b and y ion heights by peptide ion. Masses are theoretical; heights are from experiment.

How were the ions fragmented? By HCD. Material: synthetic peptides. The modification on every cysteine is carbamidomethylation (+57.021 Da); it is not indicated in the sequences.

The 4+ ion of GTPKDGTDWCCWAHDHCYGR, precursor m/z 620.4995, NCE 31
1) [159.076,39] b2
2) [175.119,6] y1
3) [232.140,8] y2
4) [346.650,8] y5^2+
5) [395.204,12] y3
6) [401.170,7] y9^3+
7) [454.514,5] y10^3+
8) [472.693,27] y7^2+
9) [507.857,11] y11^3+
10) [508.212,44] y8^2+
11) [555.234,25] y4
12) [569.884,8] y12^3+
13) [601.251,46] y9^2+
14) [681.267,100] y10^2+
15) [692.293,35] y5
16) [741.956,18] y17^3+
17) [761.282,99] y11^2+
18) [768.306,5] b13^2+
19) [772.347,32] b8
20) [774.307,50] y18^3+
21) [807.320,28] y6
22) [854.322,26] y12^2+
23) [911.835,11] y13^2+
24) [944.379,24] y7
25) [958.427,6] b9
26) [990.870,12] y15^2+
27) [1015.416,14] y8
28) [1048.383,23] y16^2+

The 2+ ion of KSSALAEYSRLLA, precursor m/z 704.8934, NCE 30
1) [203.139,7] y2
2) [216.134,20] b2
3) [303.166,7] b3
4) [374.203,17] b4
5) [472.324,7] y4
6) [487.287,27] b5
7) [547.285,20] b10^2+
8) [558.325,13] b6
9) [559.356,17] y5
10) [603.828,27] b11^2+
11) [660.370,53] b12^2+
12) [687.367,20] b7
13) [722.420,40] y6
14) [850.430,3] b8
15) [851.462,53] y7
16) [922.499,100] y8
17) [1035.583,47] y9
18) [1106.620,20] y10
19) [1193.652,43] y11
20) [1280.684,53] y12

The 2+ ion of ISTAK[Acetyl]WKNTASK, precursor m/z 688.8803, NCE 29
1) [147.113,26] y1
2) [201.123,14] b2
3) [234.145,58] y2
4) [302.171,2] b3
5) [305.182,9] y3
6) [373.208,4] b4
7) [406.230,4] y4
8) [502.780,18] y8^2+
9) [520.273,18] y5
10) [538.298,28] y9^2+
11) [543.314,11] b5
12) [588.822,68] y10^2+
13) [632.338,100] y11^2+
14) [648.367,28] y6
15) [729.393,9] b6
16) [834.447,57] y7
17) [971.531,2] b8
18) [1004.552,38] y8
19) [1072.579,3] b9
20) [1075.589,23] y9
21) [1143.616,11] b10
22) [1176.637,18] y10
23) [1230.648,8] b11
24) [1263.669,11] y11

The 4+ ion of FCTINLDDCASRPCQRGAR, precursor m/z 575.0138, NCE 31
1) [175.119,10] y1
2) [303.178,2] y3
3) [308.106,15] b2
4) [409.154,5] b3
5) [422.714,3] y7^2+
6) [440.212,11] y11^3+
7) [478.554,12] y12^3+
8) [516.897,14] y13^3+
9) [554.591,18] y14^3+
10) [592.606,70] y15^3+
11) [630.300,40] y16^3+
12) [659.814,7] y11^2+
13) [663.983,100] y17^3+
14) [717.328,35] y12^2+
15) [747.368,3] y6
16) [749.365,7] b6
17) [774.841,9] y13^2+
18) [831.383,6] y14^2+
19) [888.405,16] y15^2+

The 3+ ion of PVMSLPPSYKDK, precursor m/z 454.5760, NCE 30
1) [147.113,8] y1
2) [197.128,29] b2
3) [262.140,7] y2
4) [328.169,15] b3
5) [369.195,9] y6^2+
6) [390.235,8] y3
7) [415.201,34] b4
8) [417.721,63] y7^2+
9) [474.263,2] y8^2+
10) [528.285,23] b5
11) [553.298,16] y4
12) [583.300,2] y10^2+
13) [625.338,5] b6
14) [640.330,26] y5
15) [737.383,100] y6
16) [834.436,45] y7
17) [947.520,2] y8

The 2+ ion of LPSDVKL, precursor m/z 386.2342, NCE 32
1) [132.102,26] y1
2) [211.144,8] b2
3) [260.197,56] y2
4) [298.176,2] b3
5) [320.687,6] b6^2+
6) [329.692,100] y6^2+
7) [359.265,35] y3
8) [413.203,12] b4
9) [474.292,11] y4
10) [512.271,3] b5
11) [561.324,55] y5
12) [640.366,7] b6
13) [658.377,43] y6

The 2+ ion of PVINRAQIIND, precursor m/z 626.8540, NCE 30
1) [134.045,20] y1
2) [197.128,53] b2
3) [248.088,67] y2
4) [290.682,1] b5^2+
5) [310.213,7] b3
6) [326.200,2] b6^2+
7) [361.172,10] y3
8) [390.230,100] b7^2+
9) [424.255,4] b4
10) [446.772,94] b8^2+
11) [474.256,3] y4
12) [503.314,14] b9^2+
13) [560.335,15] b10^2+
14) [580.357,9] b5
15) [651.394,9] b6
16) [673.352,2] y6
17) [779.452,57] b7
18) [829.453,4] y7
19) [892.536,92] b8
20) [943.496,15] y8
21) [1005.620,43] b9
22) [1056.580,43] y9
23) [1155.648,8] y10

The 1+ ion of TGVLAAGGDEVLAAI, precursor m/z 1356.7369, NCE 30
1) [258.145,29] b3
2) [371.229,22] b4
3) [442.266,51] b5
4) [513.303,53] b6
5) [627.346,12] b8
6) [742.373,35] b9
7) [871.416,100] b10
8) [970.484,83] b11
9) [1083.568,28] b12

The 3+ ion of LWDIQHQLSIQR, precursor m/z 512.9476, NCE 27
1) [175.119,2] y1
2) [300.171,14] b2
3) [303.178,2] y2
4) [415.198,4] b3
5) [416.262,2] y3
6) [441.251,7] y7^2+
7) [503.294,8] y4
8) [505.281,4] y8^2+
9) [561.823,9] y9^2+
10) [616.378,8] y5
11) [619.336,100] y10^2+
12) [712.376,46] y11^2+
13) [744.436,6] y6
14) [881.495,6] y7
15) [1009.554,1] y8

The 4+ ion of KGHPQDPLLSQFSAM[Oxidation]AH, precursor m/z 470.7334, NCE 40
1) [156.077,100] y1
2) [186.124,2] b2
3) [227.114,28] y2
4) [266.613,1] y5^2+
5) [323.183,13] b3
6) [332.164,14] b6^2+
7) [374.149,11] y3
8) [380.690,24] b7^2+
9) [420.235,1] b4
10) [437.233,31] b8^2+
11) [445.186,12] y4
12) [493.775,9] b9^2+
13) [532.218,24] y5
14) [548.294,6] b5
15) [663.321,25] b6
16) [679.287,9] y6
17) [760.374,8] b7
18) [873.458,19] b8

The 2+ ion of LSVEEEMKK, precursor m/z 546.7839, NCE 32
1) [147.113,21] y1
2) [201.123,63] b2
3) [275.208,20] y2
4) [300.192,2] b3
5) [397.192,6] y6^2+
6) [406.248,18] y3
7) [429.234,3] b4
8) [446.726,44] y7^2+
9) [490.242,55] y8^2+
10) [535.291,16] y4
11) [558.277,2] b5
12) [664.333,42] y5
13) [687.320,2] b6
14) [793.376,100] y6
15) [818.360,1] b7
16) [892.444,82] y7
17) [946.455,2] b8
18) [979.477,89] y8